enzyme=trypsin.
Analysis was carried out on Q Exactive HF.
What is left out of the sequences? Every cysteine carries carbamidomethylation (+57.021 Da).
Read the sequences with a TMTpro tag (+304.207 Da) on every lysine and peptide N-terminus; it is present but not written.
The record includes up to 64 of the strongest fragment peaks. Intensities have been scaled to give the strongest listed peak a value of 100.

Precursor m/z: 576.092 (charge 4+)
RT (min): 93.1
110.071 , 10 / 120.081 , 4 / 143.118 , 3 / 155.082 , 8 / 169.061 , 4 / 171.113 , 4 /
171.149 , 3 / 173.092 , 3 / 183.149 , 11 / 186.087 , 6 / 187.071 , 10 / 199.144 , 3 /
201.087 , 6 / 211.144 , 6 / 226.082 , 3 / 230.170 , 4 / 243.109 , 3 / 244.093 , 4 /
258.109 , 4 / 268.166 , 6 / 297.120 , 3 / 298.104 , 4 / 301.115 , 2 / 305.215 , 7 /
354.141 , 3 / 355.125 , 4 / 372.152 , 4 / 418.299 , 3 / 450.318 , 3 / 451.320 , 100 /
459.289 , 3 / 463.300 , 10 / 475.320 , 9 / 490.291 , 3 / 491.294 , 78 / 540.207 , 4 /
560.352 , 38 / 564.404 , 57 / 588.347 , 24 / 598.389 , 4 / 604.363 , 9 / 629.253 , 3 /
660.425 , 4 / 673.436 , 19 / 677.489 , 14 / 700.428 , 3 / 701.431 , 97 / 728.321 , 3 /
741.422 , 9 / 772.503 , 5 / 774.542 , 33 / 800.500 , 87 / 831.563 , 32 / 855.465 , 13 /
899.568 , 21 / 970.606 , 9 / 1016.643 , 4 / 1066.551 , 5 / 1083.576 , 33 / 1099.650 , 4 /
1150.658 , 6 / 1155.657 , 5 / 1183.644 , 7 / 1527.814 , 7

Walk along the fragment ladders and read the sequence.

In neutral form, the 4+ precursor at m/z 576.092 has a mass of 2300.339 Da.

From the C-terminus, the y series, with water plus one proton (19.018) as its origin:
y1 451.320: +432.302 = K(+304.21)
y2 564.404: +113.084 = L/I
y3 677.489: +113.085 = L/I
y4 774.542: +97.053 = P
y5 831.563: +57.021 = G
y7 1016.643: +185.080 = tentatively A + N, or G + Q, order unknown
Going from the last y ion to the whole peptide (MH+): 1284.70 = a gap (residues unknown)

b ladder as read from the N-terminus, with a proton (1.007) as the base:
b1 491.294: +490.287 = W with the terminal +304.21
b2 588.347: +97.053 = P
b3 701.431: +113.084 = L/I
b4 800.500: +99.069 = V
b5 899.568: +99.068 = V
b6 970.606: +71.038 = A
b7 1099.650: +129.044 = E
b 1527.814: +428.164 = a gap (residues unknown)

Given the precursor mass, the b ion at 1099.650 and the y ion at 1016.643 break bonds that are 186.06 apart: tentatively W, or A + D, or E + G, order unknown

Sequence with mass gaps: WPLVVAE[gap 186.06][gap 185.080]GPLLK. Any L could be I.

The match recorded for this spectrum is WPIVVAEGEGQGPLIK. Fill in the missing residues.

186.06 Da is GE, whose residues add up to 186.064.
185.080 Da is GQ, whose residues add up to 185.080.
Its calculated mass is 2300.339 Da, and the precursor gives 2300.339.

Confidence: 99%
Ions assigned: 451.32 [y1], 564.40 [y2], 677.49 [y3], 774.54 [y4], 831.56 [y5], 1016.64 [y7], 491.29 [b1], 588.35 [b2], 701.43 [b3], 800.50 [b4], 899.57 [b5], 970.61 [b6], 1099.65 [b7], 1527.81 [b12], 463.30 [a1], 560.35 [a2], 673.44 [a3], 772.50 [a4], 143.12 [VA-CO internal], 155.08 [GP internal], 169.06 [EG-H2O internal], 171.11 [VA internal], 171.15 [VV-CO internal], 173.09 [AE-CO internal], 183.15 [PI-CO internal], 186.09 [GQ internal], 187.07 [EG internal], 199.14 [VV internal], 201.09 [AE internal], 211.14 [PI internal], 226.08 [GEG-H2O internal], 243.11 [GQG internal], 244.09 [GEG internal], 258.11 [AEG internal], 268.17 [GPL internal], 372.15 [GEGQ internal], 305.22 [tag ion]